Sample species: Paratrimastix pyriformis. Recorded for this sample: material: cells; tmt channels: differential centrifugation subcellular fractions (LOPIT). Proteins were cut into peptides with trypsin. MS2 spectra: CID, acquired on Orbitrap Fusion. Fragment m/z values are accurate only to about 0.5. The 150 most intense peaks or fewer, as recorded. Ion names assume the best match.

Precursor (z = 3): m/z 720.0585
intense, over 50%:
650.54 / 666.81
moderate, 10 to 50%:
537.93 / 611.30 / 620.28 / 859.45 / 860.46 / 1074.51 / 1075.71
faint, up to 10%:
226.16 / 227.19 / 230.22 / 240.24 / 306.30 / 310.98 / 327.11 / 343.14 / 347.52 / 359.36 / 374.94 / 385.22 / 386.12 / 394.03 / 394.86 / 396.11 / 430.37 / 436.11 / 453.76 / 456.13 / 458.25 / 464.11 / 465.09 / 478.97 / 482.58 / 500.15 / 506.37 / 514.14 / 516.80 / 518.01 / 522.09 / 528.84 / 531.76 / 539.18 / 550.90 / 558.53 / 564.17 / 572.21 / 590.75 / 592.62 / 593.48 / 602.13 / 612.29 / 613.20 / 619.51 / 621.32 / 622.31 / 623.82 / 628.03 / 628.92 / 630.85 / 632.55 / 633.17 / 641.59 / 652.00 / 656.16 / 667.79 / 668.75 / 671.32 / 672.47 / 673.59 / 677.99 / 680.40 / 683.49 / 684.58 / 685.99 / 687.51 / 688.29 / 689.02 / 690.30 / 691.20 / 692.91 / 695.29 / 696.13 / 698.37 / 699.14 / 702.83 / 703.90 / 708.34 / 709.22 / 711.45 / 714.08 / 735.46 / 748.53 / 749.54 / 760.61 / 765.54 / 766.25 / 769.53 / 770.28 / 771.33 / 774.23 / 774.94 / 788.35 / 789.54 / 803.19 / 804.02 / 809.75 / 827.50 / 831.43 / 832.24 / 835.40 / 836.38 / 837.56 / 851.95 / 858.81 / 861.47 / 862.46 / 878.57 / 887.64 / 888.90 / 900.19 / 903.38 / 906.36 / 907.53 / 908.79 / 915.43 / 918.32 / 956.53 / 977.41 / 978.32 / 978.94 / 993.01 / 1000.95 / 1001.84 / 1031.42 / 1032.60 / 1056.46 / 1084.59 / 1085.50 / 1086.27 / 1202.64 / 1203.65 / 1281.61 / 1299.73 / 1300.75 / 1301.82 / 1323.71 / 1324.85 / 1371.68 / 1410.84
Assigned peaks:
m/z 385.22: y(3)
m/z 611.30: y(5)
m/z 748.53: y(6)
m/z 835.40: y(7)
m/z 1074.51: y(10)
m/z 537.93: y(10)(2+)
m/z 1299.73: y(12)
m/z 650.54: y(12)(2+)
m/z 685.99: y(13)(2+)
m/z 506.37: b(2)
m/z 620.28: b(3)
m/z 788.35: b(5)
m/z 859.45: b(6)
m/z 1084.59: b(8)
m/z 774.23: b(13)(2+)
m/z 887.64: b(15)(2+)
m/z 765.54: b(13)-18(2+)
m/z 386.12: y(3) iso1
m/z 612.29: y(5) iso1
m/z 621.32: b(3) iso1
m/z 749.54: y(6) iso1
m/z 789.54: b(5) iso1
m/z 836.38: y(7) iso1
m/z 860.46: b(6) iso1
m/z 1085.50: b(8) iso1
m/z 1300.75: y(12) iso1
Call: (tmt)-LYNPAAPQPAASHPEPLR
Probability correct: 99%
Next best: -
Modifications: a TMT 6/10/11-plex tag on the N-terminus | Formula: C95[13C]4H153N26[15N]O27 | Calculated mass: 2157.1534 Da | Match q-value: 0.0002 | Protein: Uncharacterized protein (PAPYR_2803, A0ABQ8UTS5) | Protein's organism: Paratrimastix pyriformis